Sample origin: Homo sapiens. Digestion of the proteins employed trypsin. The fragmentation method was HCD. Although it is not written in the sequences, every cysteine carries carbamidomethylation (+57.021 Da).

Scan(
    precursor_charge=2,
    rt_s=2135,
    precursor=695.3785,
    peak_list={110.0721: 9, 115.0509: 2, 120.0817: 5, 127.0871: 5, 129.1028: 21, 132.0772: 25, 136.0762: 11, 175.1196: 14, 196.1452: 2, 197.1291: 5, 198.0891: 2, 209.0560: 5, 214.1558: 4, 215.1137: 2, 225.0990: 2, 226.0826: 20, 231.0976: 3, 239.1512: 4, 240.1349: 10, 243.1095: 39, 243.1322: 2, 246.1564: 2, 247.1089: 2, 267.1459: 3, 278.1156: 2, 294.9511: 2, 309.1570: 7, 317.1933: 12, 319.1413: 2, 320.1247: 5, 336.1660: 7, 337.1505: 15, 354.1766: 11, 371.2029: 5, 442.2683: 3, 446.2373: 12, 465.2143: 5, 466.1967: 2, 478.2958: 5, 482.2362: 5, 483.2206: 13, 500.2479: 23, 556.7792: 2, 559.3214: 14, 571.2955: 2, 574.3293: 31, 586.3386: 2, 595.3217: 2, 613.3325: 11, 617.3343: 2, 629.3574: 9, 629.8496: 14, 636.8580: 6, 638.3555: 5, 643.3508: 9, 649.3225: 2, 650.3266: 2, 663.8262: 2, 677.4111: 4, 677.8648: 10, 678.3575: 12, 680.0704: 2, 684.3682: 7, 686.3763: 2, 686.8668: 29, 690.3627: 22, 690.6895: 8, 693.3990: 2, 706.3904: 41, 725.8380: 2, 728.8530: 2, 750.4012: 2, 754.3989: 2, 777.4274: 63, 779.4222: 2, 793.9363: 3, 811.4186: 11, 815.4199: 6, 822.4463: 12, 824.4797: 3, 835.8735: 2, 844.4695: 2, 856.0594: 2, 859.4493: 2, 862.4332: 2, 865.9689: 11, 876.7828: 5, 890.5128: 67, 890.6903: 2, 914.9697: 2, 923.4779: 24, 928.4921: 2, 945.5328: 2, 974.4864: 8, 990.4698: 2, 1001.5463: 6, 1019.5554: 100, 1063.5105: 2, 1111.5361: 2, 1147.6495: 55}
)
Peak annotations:
  175.1196 y1
  246.1564 y2
  317.1933 y3
  446.2373 y4
  559.3214 y5
  706.3904 y6
  777.4274 y7
  890.5128 y8
  1019.5554 y9
  1147.6495 y10
  574.3293 y10++
  1001.5463 y9-H2O
  686.8668 p-NH3++
  442.2683 internal AKEL
  120.0817 imm(F)
Putative IDs:
* [+42.0106]-EAKELAFLEAAR	0.90
Modified residues: acetylation on the N-terminus
Bond coverage: 10 of 11
Taxon: Homo sapiens